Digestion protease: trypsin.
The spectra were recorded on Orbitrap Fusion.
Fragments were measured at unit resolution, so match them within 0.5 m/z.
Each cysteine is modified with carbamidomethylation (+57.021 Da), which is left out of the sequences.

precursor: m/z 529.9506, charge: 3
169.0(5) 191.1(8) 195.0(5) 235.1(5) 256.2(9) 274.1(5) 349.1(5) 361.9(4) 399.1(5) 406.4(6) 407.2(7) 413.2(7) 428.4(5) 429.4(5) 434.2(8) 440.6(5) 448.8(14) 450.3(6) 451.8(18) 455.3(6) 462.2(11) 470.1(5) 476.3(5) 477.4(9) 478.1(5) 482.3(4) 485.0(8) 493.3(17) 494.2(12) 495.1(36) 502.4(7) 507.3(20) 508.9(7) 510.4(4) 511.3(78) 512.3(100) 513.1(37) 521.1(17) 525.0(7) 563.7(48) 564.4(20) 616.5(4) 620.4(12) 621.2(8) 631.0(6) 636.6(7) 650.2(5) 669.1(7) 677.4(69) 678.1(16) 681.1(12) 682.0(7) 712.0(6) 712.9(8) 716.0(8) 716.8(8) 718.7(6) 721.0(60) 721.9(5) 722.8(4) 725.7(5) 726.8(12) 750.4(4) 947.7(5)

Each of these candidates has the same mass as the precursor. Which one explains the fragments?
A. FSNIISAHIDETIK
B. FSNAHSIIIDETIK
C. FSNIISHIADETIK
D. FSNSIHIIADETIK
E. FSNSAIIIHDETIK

FSNIISAHIDETIK, labeled A. Compare the matched b and y ions: 10 for A, 6 for B, 8 for C, 6 for D and 8 for E.

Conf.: firm, 99%
Fragment matches: 677.4 -> y12 2+, 721.0 -> y13 2+, 563.7 -> y10 2+, 507.3 -> y9 2+, 620.4 -> y11 2+, 462.2 -> b4, 349.1 -> b3, 428.4 -> y7 2+, 235.1 -> b2